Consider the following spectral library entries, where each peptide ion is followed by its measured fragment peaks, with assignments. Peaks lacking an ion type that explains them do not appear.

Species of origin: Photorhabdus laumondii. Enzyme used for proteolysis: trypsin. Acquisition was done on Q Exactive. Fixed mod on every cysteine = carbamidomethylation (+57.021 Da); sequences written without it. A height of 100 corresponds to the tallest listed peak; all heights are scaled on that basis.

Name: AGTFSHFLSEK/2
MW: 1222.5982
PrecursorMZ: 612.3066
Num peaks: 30
86.097 100 imm(L/I)
101.072 28 a(2)
102.056 12 imm(E)
110.072 48 imm(H)
120.081 70 imm(F)
129.066 16 b(2)
129.103 79 y(1)-H2O
130.087 44 y(1)-NH3
147.113 70 y(1)
173.129 63 int LS-CO
201.123 14 int LS
212.103 16 b(3)-H2O
230.114 38 b(3)
258.145 21 y(2)-H2O
276.155 12 y(2)
363.188 43 y(3)
380.704 14 y(6)^2
424.219 18 y(7)^2
476.272 25 y(4)
497.754 33 y(8)^2
548.278 28 y(9)^2
567.783 14 y(10)-H2O^2
576.789 27 y(10)^2
603.301 35 prec-H2O^2
623.342 33 y(5)
748.339 17 b(7)
760.399 39 y(6)
847.429 77 y(7)
861.425 13 b(8)
994.499 29 y(8)
Confidence: confident, 99%

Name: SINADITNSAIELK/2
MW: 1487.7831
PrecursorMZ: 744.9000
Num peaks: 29
129.102 14 y(1)-H2O
130.087 8 y(1)-NH3
147.113 19 y(1)
158.093 17 int NA-CO
173.129 100 a(2)
186.088 38 int NA
201.124 37 b(2)
260.197 11 y(2)
301.115 24 int NAD
315.167 31 b(3)
371.230 9 y(3)-H2O
386.204 10 b(4)
389.240 15 y(3)
414.200 7 int INAD
483.219 5 b(5)-H2O
484.203 4 b(5)-NH3
501.231 12 b(5)
502.326 9 y(4)
573.359 6 y(5)
660.394 11 y(6)
715.361 4 b(7)
774.438 19 y(7)
858.465 4 y(8)-NH3
875.485 60 y(8)
988.568 24 y(9)
1103.596 44 y(10)
1174.634 21 y(11)
1271.649 5 y(12)-NH3
1288.680 27 y(12)
Confidence: confident, 99%

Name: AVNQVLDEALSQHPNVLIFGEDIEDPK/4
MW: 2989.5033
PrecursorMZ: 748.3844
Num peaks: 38
205.098 9 int FG
226.155 10 y(2)-H2O
229.118 7 int LD
243.109 32 int NQ
244.166 100 y(2)
245.077 5 int DE
285.156 8 b(3)
302.098 8 int GED
311.171 5 int PNV
334.140 6 int FGE
342.177 18 int VNQ
358.161 7 int LDE
359.194 11 y(3)
413.214 28 b(4)
449.167 10 int FGED
484.289 8 a(5)
488.236 17 y(4)
495.256 10 b(5)-NH3
512.284 29 b(5)
525.244 10 y(9)^2
601.320 17 y(5)
608.341 4 b(6)-NH3
625.367 9 b(6)
716.347 32 y(6)
740.393 6 b(7)
808.907 6 b(15)^2
845.388 22 y(7)
849.929 5 b(16)-NH3^2
858.441 18 b(16)^2
869.439 9 b(8)
902.411 79 y(8)
906.473 5 b(17)-NH3^2
914.981 6 b(17)^2
923.450 5 b(9)-NH3
940.474 13 b(9)
1049.480 59 y(9)
1053.557 9 b(10)
1162.564 15 y(10)
Confidence: confident, 99%

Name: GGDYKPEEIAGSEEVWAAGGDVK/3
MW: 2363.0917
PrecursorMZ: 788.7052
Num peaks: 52
199.072 5 int SE-H2O
217.082 6 int SE
227.103 4 int PE
230.077 7 b(3)
246.181 18 y(2)
258.124 4 int WA
259.092 10 int EE
292.165 4 int YK
301.115 5 int AGGD
346.124 7 int SEE
356.145 8 int PEE
361.208 4 y(3)
365.146 8 a(4)
393.141 7 b(4)
393.693 5 y(8)-NH3^2
402.207 4 y(8)^2
403.146 6 int GSEE
418.230 7 y(4)
438.690 4 b(8)^2
469.230 7 int PEEI
475.251 32 y(5)
495.233 4 b(9)^2
521.237 6 b(5)
530.750 4 b(10)^2
540.271 4 int PEEIA
546.289 51 y(6)
559.262 5 b(11)^2
593.774 4 b(12)-H2O^2
617.326 62 y(7)
658.295 8 b(13)-H2O^2
722.816 5 b(14)-H2O^2
731.821 4 b(14)^2
747.329 4 b(7)
803.405 100 y(8)
876.374 37 b(8)
902.474 28 y(9)
971.444 4 b(9)-H2O
989.457 30 b(9)
1031.516 22 y(10)
1042.478 4 b(10)-H2O
1060.495 21 b(10)
1117.515 11 b(11)
1160.558 9 y(11)
1186.540 5 b(12)-H2O
1204.549 6 b(12)
1247.593 5 y(12)
1304.615 12 y(13)
1333.598 6 b(13)
1334.580 5 b(13) M+1
1375.646 4 y(14)
1462.634 12 b(14)
1561.701 9 b(15)
Confidence: confident, 99%

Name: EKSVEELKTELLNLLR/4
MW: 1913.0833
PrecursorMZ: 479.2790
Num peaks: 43
158.093 4 y(1)-NH3
159.113 5 int SV-CO
175.119 26 y(1)
187.108 2 int SV
200.140 6 int LN-CO
203.103 5 int TE-CO
228.135 7 int LN
231.098 11 int TE
240.135 21 b(2)-H2O
241.141 9 b(2)-H2O M+1
258.145 5 b(2)
259.093 2 int EE
271.176 7 y(2)-NH3
288.203 34 y(2)
327.167 4 b(3)-H2O
341.220 3 int LLN
344.182 5 int TEL
345.179 4 b(3)
359.193 3 int KTE
401.288 33 y(3)
426.233 7 b(4)-H2O
444.246 3 b(4)
445.194 3 int SVEE
472.278 13 int ELKT
498.304 31 y(4)-NH3
513.779 3 b(9)-H2O^2
515.331 100 y(4)
555.278 5 b(5)-H2O
573.294 5 b(5)
578.299 11 b(10)-H2O^2
587.304 13 b(10)^2
611.389 12 y(5)-NH3
628.416 10 y(5)
634.841 8 b(11)-H2O^2
643.847 9 b(11)^2
684.321 5 b(6)-H2O
702.331 3 b(6)
787.418 2 a(7)
797.407 8 b(7)-H2O
815.418 10 b(7)
925.501 2 b(8)-H2O
943.508 4 b(8)
1173.602 3 b(10)
Confidence: confident, 99%

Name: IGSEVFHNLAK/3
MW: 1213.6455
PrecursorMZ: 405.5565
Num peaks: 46
84.045 2 imm(E-H2O)
84.082 10 imm(K-NH3)
86.097 100 imm(L/I)
102.056 8 imm(E)
110.072 8 imm(H)
117.066 4 int GS-CO
120.081 8 imm(F)
127.051 7 int GS-H2O
129.103 10 y(1)-H2O
130.087 10 y(1)-NH3
143.118 3 a(2)
145.061 6 int GS
147.113 17 y(1)
157.134 2 int LA-CO
171.113 5 b(2)
185.129 2 int LA
189.087 4 int SE-CO
200.140 3 y(2)-H2O
201.124 3 y(2)-NH3
217.083 6 int SE
218.150 7 y(2)
219.150 2 y(2) M+1
229.118 2 int EV
252.109 2 int HN
256.093 13 int GSE-H2O
274.102 9 int GSE
285.135 2 int FH
291.672 2 y(5)^2
331.235 2 y(3)
365.205 3 y(6)^2
373.172 3 int GSEV
399.178 2 int FHN
414.741 4 y(7)^2
436.230 2 int HNLA
445.277 7 y(4)
470.257 3 y(8)-H2O^2
479.263 3 y(8)^2
512.263 2 int FHNL
522.779 4 y(9)^2
542.285 4 y(10)-H2O^2
551.290 10 y(10)^2
582.337 11 y(5)
729.405 17 y(6)
828.474 8 y(7)
884.424 3 b(8)
957.510 2 y(8)
Confidence: confident, 99%